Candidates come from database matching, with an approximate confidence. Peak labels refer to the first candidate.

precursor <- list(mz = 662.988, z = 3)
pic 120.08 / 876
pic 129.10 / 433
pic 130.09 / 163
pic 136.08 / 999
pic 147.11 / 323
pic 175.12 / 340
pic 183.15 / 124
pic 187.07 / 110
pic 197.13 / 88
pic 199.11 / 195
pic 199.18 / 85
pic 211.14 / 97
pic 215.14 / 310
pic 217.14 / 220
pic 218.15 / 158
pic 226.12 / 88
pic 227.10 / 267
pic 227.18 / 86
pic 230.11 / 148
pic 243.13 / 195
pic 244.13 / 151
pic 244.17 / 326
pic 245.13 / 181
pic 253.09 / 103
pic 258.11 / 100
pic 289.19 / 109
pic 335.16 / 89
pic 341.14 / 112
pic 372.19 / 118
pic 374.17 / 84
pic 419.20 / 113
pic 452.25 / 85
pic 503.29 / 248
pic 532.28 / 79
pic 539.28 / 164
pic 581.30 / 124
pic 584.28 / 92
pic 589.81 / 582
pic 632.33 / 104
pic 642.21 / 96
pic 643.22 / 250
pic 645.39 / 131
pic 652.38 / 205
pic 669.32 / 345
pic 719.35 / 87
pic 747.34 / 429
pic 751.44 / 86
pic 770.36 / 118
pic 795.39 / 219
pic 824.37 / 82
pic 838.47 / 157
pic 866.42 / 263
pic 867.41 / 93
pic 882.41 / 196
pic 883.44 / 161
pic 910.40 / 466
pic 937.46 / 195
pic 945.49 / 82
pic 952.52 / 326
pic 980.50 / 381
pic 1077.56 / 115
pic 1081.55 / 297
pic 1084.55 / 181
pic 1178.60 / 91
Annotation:
175.12  y1
669.32  y5
335.16  y5 2+
770.36  y6
883.44  y7
980.50  y8
1077.56  y9
539.28  y9 2+
584.28  b5
747.34  b6
374.17  b6 2+
910.40  b7
866.42  y7-NH3
719.35  a6
882.41  a7
136.08  Imm-Y
ID: (+43.01)-EGRPTYYPPLTPHEMR
Match confidence: weak

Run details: Species: Sporothrix sp. EVs lyophilized, bead-lysed in 8 M urea, reduced (DTT), alkylated (iodoacetamide), trypsin-digested, stage-tip desalted; nanoLC C18 90-min gradient on Orbitrap Exploris 480, DDA with HCD. The digesting enzyme was trypsin. The instrument in this experiment was Orbitrap Exploris 480; ions were fragmented by HCD.